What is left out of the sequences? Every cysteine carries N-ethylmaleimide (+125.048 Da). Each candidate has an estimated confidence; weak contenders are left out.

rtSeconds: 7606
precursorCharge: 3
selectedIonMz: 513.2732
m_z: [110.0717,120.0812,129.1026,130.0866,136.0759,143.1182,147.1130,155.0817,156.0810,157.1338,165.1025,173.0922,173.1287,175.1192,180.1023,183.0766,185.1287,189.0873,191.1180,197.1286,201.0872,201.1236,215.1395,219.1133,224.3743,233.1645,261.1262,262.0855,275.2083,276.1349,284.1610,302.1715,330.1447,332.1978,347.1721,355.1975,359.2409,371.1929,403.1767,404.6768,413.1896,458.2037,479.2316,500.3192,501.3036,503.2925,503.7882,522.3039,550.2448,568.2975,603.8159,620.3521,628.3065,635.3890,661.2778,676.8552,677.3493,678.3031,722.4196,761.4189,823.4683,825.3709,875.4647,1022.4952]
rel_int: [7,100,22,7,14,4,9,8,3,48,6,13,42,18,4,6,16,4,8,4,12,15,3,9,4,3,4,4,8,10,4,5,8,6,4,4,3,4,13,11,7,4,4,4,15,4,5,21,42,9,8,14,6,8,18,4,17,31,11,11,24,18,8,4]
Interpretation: ALFALM[Oxidation]NPYPQ[Deamidated]KK (fairly high, 95%)
Mods: oxidation on M6 and deamidation on Q11
Molecular formula: C72H112N16O19S
Monoisotopic mass: 1536.8010 Da
Error: -2.1 ppm
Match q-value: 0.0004
Species: Drosophila melanogaster
Precursor neutral mass: 1536.798 Da
Order not fixed by the main ion series: A1-L2, P8-Y9, P10-Q11
Labelled peaks: 120.08 is F immonium, 129.10 is y1-H2O, 130.09 is y1-NH3, 136.08 is Y immonium, 147.11 is y1, 157.13 is a2, 185.13 is b2, 275.21 is y2, 332.20 is b3, 355.20 is int. PQ[Deamidated]K, 479.23 is int. FALM[Oxidation], 501.30 is y4, 568.30 is y9 2+, 603.82 is y10 2+, 677.35 is y11 2+, 761.42 is y6, 875.46 is y7, 1022.50 is y8

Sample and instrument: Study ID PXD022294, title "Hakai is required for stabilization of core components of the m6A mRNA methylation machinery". The sample under study is from Drosophila melanogaster. The sample: strain: S2R+; material: cells; genotype: control knockdown (lacZ dsRNA). Cleavage enzyme: trypsin. MS/MS on Q Exactive Plus, fragmentation by HCD.